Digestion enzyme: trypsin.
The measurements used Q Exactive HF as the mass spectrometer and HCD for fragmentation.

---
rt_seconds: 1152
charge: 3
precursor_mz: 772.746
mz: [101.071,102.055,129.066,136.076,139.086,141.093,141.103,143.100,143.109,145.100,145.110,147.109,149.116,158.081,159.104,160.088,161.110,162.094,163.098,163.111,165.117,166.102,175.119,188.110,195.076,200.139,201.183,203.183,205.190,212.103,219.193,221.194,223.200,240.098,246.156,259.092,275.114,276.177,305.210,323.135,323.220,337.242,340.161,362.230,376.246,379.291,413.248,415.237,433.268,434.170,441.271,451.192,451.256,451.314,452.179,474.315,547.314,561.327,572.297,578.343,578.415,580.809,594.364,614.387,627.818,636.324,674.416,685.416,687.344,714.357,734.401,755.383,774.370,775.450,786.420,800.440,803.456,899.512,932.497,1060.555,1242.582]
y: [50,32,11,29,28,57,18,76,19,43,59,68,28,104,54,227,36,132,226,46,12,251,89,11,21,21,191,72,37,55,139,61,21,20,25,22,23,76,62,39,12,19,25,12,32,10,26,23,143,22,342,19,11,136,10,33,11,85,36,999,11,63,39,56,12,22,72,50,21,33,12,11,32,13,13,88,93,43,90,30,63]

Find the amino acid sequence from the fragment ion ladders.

The precursor m/z of 772.746 at charge 3+ translates to a neutral mass of 2315.216 Da.

y-ion series, C-terminus onward, starting at 19.018 (water plus a proton):
y1 451.314: +432.296 = K(+304.21)
y2 614.387: +163.073 = Y
y3 685.416: +71.029 = A
y4 800.440: +115.024 = D
y5 899.512: +99.072 = V
The last y ion falls 1416.71 short of MH+, which corresponds to residues left unassigned

The b-ion series, read from the N-terminus, with a start of 1.007 (one proton):
b1 433.268: +432.261 = Q with the terminal +304.21
b2 561.327: +128.059 = Q
b3 674.416: +113.089 = L/I
b4 803.456: +129.040 = E
b5 932.497: +129.041 = E
b6 1060.555: +128.058 = Q

Joining the ladders at b 1060.555 and y 899.512: 357.16 = residues left unassigned

Sequence with mass gaps: (+304.21)-QQLEEQ{357.16}VDAYK(+304.21). Any L could be I.

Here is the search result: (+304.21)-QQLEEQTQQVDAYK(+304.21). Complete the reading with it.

357.16: TQQ, 357.165 by calculation
Calculated mass 2315.222 Da; observed 2315.216 Da.

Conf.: confident, 99%
Assigned peaks:
ion	m/z
b(1)	433.27
y(1)	451.31
b(4)	803.46
b(5)	932.50
y(4)	800.44
b(2)	561.33
b(3)	674.42
tag ion	305.21
y(2)	614.39
Imm-Q	101.07
y(3)	685.42
y(5)	899.51
Imm-E	102.06
b(6)	1060.56
Imm-Y	136.08
b(4)-NH3	786.42